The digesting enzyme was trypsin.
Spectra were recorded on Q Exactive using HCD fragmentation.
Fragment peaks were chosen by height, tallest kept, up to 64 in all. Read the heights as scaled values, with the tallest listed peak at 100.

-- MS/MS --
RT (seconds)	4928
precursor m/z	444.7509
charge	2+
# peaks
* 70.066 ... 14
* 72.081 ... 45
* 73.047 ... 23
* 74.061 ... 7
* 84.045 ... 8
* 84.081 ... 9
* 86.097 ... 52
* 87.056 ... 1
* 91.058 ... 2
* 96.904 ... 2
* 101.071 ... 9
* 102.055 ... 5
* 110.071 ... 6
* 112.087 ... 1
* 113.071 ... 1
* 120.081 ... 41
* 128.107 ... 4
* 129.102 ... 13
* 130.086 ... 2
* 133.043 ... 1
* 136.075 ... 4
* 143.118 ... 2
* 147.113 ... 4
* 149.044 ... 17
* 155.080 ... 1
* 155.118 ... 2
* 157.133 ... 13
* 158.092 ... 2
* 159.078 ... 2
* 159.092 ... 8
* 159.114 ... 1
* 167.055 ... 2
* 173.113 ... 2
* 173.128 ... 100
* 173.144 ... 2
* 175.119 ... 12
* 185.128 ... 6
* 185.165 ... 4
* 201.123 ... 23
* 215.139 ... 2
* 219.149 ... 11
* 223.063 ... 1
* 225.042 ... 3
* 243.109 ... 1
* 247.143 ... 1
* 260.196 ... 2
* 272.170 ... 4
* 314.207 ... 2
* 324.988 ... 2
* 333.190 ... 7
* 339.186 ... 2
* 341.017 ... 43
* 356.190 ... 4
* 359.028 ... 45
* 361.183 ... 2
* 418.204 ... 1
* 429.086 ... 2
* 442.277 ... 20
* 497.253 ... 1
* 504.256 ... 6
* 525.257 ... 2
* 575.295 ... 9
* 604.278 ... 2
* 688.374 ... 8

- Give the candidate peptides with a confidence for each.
  TVLAGNWK, 98%

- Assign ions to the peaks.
  imm(V) = 72.081, a1 = 74.061, imm(K-NH3) = 84.081, imm(L/I) = 86.097, imm(N) = 87.056, y1-H2O = 129.102, y1-NH3 = 130.086, y1 = 147.113, LA-CO internal = 157.133, imm(W) = 159.092, a2 = 173.128, LA internal = 185.128, b2 = 201.123, AGN internal = 243.109, b3 = 314.207, y2 = 333.190, LAGN internal = 356.190, y4 = 504.256, y5 = 575.295, y6 = 688.374